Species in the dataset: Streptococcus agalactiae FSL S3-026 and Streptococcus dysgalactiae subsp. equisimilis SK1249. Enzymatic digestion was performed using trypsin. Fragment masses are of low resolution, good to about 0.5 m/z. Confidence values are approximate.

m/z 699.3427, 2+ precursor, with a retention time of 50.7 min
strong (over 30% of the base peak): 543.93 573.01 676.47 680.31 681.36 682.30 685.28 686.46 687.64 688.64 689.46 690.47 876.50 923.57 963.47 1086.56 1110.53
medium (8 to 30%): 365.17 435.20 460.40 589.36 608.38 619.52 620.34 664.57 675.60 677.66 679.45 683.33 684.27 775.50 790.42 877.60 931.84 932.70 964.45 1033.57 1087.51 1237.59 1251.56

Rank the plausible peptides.
TGEFSTADESILK
Certainty: 99%
Runners-up: nothing close

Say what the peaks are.
435.20 [b4] | 460.40 [y4] | 589.36 [y5] | 690.47 [parent-H2O++] | 775.50 [y7] | 876.50 [y8] | 877.60 [y8 isotope] | 963.47 [y9] | 964.45 [y9 isotope] | 1110.53 [y10] | 1251.56 [b12]

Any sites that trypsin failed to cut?
Count: 0.

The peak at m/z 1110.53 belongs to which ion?
Assignment for m/z 1110.53: y10, i.e. the last 10 residues (FSTADESILK), charge 1+.

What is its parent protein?
Sortase A (strA, Q8E5N2, Streptococcus agalactiae), residues 224 to 236.

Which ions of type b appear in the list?
b4 and b12.